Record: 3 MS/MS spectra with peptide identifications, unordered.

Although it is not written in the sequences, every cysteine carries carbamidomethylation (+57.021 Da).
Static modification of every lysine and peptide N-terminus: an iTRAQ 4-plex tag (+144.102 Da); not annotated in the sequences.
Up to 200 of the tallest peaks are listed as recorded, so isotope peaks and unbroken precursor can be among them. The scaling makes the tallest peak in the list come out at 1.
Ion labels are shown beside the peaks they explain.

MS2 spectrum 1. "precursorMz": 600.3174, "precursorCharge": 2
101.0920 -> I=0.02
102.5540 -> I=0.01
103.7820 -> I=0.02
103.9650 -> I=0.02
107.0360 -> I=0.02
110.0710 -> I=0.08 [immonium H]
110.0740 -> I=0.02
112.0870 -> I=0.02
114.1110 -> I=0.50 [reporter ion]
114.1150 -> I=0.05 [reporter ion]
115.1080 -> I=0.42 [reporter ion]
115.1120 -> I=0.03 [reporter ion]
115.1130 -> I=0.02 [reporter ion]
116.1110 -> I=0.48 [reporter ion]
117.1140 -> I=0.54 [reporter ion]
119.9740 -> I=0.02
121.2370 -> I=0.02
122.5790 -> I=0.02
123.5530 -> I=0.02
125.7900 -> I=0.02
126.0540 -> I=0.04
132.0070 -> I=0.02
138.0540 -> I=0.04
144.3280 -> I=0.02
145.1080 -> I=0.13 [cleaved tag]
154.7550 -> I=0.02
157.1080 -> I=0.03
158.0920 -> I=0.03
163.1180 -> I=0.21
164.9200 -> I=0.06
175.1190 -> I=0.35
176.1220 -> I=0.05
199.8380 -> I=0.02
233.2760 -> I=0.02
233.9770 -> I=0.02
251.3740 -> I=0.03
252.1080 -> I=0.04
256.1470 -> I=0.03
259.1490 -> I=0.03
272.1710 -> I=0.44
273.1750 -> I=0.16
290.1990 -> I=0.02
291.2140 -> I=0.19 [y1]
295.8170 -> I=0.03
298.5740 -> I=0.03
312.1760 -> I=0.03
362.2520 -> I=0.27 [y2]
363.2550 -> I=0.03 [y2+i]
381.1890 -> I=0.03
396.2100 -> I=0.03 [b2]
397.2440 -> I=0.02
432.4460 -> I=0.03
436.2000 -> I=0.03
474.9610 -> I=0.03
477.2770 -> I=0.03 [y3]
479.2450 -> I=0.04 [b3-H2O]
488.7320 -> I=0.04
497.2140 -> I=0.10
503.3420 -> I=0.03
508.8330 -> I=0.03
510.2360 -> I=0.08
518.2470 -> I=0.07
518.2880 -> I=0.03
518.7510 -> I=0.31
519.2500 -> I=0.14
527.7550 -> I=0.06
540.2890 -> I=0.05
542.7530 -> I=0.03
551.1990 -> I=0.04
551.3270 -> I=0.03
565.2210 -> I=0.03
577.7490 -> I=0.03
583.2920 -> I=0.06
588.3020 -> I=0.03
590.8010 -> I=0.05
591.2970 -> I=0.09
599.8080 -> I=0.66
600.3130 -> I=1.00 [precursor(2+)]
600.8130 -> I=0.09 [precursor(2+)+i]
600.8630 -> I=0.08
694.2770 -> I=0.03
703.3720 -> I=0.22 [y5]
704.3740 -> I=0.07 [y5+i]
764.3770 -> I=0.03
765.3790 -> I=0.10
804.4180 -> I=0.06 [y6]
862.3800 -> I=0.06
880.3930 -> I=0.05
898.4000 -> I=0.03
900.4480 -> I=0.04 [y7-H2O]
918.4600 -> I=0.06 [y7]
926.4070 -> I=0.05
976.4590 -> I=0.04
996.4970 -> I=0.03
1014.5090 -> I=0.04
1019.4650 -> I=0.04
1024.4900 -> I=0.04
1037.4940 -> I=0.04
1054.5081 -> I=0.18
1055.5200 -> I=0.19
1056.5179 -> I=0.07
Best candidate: HNTPEDAK
Confidence in the match: 0.99
Other candidates: nothing close
Protein's organism: Mus musculus
Precursor neutral mass: 1198.620 Da
Order taken from the database: P4-E5

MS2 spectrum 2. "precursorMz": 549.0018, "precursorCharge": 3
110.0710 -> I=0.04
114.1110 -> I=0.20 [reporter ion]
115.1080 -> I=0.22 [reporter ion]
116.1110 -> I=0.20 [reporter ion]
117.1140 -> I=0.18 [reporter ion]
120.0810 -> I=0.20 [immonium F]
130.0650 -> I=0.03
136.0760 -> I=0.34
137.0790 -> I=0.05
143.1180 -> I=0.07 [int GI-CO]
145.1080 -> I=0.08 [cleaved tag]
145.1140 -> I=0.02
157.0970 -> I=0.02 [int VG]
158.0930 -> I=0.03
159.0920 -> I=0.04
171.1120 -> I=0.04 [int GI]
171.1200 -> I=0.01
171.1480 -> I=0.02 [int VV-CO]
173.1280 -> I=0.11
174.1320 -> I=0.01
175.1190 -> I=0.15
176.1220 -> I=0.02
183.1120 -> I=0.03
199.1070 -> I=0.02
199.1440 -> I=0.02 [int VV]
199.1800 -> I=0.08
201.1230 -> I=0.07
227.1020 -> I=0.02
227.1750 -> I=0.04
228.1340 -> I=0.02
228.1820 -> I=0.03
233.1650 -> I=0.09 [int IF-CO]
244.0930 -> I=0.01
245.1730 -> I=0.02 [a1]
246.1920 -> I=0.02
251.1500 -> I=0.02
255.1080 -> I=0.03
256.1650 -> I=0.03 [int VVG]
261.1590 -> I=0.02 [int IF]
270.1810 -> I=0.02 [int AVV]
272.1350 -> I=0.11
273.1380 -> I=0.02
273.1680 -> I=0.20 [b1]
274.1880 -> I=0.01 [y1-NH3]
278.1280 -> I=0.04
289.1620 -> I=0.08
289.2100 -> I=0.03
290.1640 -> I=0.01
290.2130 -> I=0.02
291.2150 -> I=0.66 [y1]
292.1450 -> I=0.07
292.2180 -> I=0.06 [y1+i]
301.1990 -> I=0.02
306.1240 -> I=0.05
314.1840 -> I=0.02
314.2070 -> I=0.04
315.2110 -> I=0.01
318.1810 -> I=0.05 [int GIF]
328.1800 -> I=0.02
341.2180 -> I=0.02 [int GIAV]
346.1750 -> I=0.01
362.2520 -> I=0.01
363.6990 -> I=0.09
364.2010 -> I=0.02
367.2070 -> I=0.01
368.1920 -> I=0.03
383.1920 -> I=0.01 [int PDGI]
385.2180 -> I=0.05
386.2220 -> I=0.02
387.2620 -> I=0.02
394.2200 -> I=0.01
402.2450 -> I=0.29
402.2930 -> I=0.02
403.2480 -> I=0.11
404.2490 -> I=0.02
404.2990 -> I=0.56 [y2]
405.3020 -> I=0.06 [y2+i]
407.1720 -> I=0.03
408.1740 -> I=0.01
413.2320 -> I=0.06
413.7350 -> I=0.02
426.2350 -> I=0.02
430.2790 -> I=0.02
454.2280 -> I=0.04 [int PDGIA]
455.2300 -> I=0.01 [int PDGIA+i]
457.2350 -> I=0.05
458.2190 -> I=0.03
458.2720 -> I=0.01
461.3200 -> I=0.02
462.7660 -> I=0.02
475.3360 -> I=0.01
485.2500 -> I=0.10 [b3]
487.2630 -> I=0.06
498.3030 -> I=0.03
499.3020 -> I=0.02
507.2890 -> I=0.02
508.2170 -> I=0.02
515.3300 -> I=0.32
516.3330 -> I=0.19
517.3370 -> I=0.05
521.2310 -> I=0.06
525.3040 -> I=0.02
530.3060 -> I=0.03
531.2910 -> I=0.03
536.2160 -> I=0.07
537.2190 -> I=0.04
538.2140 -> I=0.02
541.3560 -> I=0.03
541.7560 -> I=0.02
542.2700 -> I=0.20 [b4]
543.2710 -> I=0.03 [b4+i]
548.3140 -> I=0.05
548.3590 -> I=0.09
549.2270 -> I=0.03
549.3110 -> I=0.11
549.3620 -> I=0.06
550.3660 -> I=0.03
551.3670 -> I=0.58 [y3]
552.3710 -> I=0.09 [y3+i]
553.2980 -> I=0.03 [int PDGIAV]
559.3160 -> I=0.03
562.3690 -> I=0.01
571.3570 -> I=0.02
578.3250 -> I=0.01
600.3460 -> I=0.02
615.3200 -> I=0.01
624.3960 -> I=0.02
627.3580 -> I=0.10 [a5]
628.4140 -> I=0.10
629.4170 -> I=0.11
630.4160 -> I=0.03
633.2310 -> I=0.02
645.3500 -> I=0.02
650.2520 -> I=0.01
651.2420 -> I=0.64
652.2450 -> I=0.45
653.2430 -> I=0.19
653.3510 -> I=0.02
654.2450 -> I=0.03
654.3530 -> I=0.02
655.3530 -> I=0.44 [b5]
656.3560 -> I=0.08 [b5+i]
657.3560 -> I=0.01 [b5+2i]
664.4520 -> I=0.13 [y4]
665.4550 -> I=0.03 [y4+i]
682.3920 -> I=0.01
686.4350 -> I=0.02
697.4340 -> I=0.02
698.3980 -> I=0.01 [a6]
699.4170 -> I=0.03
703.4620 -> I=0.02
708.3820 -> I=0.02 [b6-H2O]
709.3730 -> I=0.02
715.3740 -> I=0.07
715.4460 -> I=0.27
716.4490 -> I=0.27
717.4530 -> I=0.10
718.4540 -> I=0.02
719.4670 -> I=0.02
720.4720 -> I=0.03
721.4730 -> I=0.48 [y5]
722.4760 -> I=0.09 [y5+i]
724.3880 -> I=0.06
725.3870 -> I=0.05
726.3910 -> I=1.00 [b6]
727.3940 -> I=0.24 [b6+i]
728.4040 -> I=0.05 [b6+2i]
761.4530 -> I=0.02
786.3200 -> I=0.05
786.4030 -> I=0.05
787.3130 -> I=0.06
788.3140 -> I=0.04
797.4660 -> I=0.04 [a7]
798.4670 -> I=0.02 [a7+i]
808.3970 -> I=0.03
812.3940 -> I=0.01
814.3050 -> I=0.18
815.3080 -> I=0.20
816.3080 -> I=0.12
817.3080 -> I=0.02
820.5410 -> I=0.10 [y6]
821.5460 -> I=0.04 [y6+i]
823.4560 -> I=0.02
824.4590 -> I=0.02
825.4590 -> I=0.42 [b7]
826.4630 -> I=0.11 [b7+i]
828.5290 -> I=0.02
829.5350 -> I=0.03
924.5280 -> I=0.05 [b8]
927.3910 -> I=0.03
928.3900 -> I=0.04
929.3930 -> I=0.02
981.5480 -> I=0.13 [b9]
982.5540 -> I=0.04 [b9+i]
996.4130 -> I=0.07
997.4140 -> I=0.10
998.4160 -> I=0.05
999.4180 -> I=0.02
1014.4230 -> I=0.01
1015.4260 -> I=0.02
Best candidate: QPDGIAVVGIFLK
Confidence in the match: 0.99
Other candidates: nothing close
Protein's organism: Mus musculus
Precursor neutral mass: 1643.984 Da
Order taken from the database: P2-D3

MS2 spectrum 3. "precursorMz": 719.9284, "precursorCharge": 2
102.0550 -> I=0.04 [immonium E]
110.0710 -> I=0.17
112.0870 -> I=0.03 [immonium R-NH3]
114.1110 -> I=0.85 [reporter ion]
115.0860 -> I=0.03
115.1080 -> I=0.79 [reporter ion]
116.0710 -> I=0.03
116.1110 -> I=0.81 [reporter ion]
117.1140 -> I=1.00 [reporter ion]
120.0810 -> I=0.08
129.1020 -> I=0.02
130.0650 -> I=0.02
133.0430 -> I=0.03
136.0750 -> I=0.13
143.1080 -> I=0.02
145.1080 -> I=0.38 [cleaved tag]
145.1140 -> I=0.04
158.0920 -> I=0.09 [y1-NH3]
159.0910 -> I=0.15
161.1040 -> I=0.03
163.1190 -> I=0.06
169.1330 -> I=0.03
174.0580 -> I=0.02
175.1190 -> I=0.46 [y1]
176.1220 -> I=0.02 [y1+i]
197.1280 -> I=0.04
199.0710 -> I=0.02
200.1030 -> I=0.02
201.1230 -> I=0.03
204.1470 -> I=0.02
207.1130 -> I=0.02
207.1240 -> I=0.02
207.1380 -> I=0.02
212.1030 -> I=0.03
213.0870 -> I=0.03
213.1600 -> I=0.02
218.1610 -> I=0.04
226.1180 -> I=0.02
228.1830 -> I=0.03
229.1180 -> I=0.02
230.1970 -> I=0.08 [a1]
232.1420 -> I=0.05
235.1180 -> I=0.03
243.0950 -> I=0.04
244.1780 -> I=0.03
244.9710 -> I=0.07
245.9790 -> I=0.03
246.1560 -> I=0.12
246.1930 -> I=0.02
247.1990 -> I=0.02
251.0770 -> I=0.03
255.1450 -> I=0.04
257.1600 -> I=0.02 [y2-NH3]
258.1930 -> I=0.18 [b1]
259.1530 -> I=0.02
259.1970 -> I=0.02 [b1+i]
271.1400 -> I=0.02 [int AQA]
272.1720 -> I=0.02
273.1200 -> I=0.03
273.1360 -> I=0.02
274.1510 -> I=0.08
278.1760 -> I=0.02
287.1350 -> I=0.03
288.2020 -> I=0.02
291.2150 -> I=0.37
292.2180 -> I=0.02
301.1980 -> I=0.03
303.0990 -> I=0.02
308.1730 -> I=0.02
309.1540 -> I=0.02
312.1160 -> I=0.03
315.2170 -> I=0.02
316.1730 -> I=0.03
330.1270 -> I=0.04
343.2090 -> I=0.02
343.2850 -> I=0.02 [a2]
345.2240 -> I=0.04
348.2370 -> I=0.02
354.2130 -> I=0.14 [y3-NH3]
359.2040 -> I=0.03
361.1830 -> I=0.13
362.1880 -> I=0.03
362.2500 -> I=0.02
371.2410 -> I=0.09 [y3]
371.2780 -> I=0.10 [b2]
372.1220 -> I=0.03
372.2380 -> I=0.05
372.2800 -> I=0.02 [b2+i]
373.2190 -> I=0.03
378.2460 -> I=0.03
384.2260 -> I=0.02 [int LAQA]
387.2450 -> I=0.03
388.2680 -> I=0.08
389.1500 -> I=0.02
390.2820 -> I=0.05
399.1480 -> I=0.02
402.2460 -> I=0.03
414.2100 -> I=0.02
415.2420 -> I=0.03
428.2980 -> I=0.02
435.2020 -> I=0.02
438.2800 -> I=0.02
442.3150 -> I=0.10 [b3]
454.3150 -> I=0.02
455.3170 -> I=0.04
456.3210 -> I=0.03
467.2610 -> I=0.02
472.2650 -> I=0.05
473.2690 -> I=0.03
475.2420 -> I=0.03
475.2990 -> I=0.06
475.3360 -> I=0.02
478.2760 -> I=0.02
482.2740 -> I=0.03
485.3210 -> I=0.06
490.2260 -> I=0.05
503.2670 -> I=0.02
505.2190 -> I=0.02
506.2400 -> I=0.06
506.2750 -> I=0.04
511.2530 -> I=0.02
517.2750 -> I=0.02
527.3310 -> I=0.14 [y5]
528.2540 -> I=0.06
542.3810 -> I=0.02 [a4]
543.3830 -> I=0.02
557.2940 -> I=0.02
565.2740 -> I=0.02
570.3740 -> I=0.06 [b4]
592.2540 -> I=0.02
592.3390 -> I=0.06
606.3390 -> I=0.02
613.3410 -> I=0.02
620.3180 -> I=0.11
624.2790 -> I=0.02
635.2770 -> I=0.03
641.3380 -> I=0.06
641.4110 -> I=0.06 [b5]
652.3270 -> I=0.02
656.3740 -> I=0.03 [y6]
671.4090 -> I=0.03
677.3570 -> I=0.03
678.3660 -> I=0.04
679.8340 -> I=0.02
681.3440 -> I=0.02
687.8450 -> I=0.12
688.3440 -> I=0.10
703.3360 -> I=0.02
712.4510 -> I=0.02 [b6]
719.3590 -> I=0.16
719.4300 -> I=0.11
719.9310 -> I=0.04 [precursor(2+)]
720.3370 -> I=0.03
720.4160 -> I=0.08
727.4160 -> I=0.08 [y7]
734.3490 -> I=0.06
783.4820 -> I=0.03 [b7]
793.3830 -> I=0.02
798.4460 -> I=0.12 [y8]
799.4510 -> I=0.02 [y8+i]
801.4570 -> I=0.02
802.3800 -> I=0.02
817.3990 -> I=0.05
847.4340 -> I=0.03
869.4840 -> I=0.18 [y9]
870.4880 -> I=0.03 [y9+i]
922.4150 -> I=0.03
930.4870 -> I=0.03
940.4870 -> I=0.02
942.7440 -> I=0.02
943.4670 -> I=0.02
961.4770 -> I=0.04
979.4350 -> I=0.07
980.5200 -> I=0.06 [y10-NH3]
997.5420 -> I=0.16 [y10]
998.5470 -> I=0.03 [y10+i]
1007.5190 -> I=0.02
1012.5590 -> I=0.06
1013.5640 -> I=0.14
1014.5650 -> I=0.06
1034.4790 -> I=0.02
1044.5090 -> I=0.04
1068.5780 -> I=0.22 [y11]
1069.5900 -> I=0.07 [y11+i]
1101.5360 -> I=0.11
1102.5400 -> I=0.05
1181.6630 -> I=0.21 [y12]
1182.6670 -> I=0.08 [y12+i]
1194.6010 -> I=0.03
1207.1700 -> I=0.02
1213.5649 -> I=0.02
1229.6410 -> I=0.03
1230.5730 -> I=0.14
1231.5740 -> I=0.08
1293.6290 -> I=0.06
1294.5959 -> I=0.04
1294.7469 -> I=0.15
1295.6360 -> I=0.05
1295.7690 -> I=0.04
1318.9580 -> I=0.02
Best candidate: ILAQAAAEGVPVR
Confidence in the match: 0.99
Other candidates: nothing close
Protein's organism: Mus musculus
Precursor neutral mass: 1437.842 Da
Order taken from the database: G9-V10, P11-V12

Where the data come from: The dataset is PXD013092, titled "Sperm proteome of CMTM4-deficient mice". Origin (species): Mus musculus. Sample conditions: material: sperm; itraq mix: Cmtm4 knockout and wild type. Peptides were generated by digestion with trypsin. The measurements were made on Q Exactive.